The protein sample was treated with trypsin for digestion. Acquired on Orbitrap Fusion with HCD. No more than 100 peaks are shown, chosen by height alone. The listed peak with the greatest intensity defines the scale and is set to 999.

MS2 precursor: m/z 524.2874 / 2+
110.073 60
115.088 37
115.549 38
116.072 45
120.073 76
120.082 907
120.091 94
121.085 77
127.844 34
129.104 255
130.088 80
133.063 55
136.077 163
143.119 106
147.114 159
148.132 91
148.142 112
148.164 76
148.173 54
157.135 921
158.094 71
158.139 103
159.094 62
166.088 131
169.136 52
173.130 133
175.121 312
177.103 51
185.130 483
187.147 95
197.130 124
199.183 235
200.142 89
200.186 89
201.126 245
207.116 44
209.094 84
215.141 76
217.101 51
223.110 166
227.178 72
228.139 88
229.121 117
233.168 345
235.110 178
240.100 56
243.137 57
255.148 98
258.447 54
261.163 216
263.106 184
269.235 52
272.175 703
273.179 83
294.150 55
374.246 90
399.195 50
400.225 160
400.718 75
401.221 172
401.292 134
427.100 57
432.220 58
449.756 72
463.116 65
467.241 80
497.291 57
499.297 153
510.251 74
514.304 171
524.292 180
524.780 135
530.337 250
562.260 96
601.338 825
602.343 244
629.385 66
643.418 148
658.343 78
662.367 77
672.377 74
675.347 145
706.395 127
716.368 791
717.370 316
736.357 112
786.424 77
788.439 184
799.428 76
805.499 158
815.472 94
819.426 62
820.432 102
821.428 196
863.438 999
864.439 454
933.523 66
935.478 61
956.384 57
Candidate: ALFDSIEPR (90%)
Mods: none
Elemental formula: C47H74N12O15
Precursor mass error: +19.6 ppm
Explained intensity: 57%
Backbone bonds with an ion: 7 of 8
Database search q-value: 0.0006
Measured neutral mass: 1046.560 Da
Marked peaks: 175.12 y1+ | 272.18 y2+ | 401.22 y3+ | 514.30 y4+ | 601.34 y5+ | 716.37 y6+ | 863.44 y7+ | 432.22 y7++ | 185.13 b2+ | 158.09 y1-NH3+ | 255.15 y2-NH3+ | 157.14 a2+ | 173.13 int(SI-CO) | 201.13 int(SI) | 215.14 int(IE-CO) | 233.17 int(LF-CO) | 235.11 int(FD-CO) | 243.14 int(IE) | 261.16 int(LF) | 263.11 int(FD) | 120.08 Imm-F | 121.09 Imm-F isotope | 158.14 a2+ isotope | 273.18 y2+ isotope | 602.34 y5+ isotope | 717.37 y6+ isotope | 864.44 y7+ isotope